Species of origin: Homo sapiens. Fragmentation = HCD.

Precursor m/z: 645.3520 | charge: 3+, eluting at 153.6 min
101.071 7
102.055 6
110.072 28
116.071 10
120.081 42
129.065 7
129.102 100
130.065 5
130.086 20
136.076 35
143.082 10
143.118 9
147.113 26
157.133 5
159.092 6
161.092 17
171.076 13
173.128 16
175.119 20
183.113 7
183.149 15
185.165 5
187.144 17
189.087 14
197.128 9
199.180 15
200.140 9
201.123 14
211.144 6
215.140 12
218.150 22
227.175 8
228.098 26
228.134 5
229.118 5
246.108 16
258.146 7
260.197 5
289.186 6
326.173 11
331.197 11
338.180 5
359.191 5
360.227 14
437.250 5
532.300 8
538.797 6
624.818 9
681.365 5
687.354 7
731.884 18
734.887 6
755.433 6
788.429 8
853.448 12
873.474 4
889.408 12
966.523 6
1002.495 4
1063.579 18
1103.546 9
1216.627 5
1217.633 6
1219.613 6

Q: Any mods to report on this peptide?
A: No modification to report.

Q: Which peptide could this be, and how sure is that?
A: TSGLLTIGDRFGGALDAAAK
ID confidence: 99%

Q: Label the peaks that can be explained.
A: imm F (120.081) | y1-H2O (129.102) | y1-NH3 (130.086) | y1 (147.113) | a2 (161.092) | b2-H2O (171.076) | b2 (189.087) | y2-H2O (200.140) | y2-NH3 (201.123) | y2 (218.150) | b3-H2O (228.098) | b3 (246.108) | int(SGL) (258.146) | y3 (289.186) | a4 (331.197) | b4 (359.191) | y4 (360.227) | y11 2+ (538.797) | y13 2+ (624.818) | y14 2+ (681.365) | y15 2+ (731.884) | y16 2+ (788.429) | y18 2+ (873.474)

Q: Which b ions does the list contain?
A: b2, b3 and b4.

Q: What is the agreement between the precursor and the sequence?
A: Taking 645.3496 as the calculated m/z, the error equals +3.8 ppm.

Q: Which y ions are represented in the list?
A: y1, y2, y3, y4, y11, y13, y14, y15, y16 and y18.

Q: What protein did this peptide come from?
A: ATP-citrate synthase (ACLY, P53396), residues 925 to 944.